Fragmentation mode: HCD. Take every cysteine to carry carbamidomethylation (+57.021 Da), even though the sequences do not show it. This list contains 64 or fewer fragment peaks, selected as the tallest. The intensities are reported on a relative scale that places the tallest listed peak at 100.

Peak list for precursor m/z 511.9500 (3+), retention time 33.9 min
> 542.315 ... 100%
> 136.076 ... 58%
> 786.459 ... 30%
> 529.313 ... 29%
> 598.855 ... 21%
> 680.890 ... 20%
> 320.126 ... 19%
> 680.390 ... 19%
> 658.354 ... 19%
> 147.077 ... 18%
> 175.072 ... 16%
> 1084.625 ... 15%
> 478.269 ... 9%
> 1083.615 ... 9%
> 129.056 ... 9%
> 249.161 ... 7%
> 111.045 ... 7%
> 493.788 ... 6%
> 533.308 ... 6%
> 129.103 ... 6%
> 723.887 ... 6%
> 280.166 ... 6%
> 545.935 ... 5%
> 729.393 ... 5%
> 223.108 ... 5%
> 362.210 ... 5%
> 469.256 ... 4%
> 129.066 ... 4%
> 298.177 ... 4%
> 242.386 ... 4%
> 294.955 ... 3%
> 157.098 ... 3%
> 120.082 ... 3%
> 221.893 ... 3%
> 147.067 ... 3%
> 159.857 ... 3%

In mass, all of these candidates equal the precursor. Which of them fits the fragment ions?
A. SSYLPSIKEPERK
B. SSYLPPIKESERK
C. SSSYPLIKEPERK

Final answer: A, SSYLPSIKEPERK. Match counts for b and y ions: 9 for A, 6 for B and 5 for C.

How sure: 0.99
What each peak is: {"129.103": "y1-H2O", "136.076": "Y immonium", "147.077": "a2", "175.072": "b2", "280.166": "internal LPS-H2O", "298.177": "internal LPS", "320.126": "b3-H2O", "493.788": "y8++", "529.313": "y4", "533.308": "y9-H2O++", "542.315": "y9++", "598.855": "y10++", "658.354": "y5", "680.390": "y11++", "680.890": "y11++ isotope", "786.459": "y6", "1083.615": "y9"}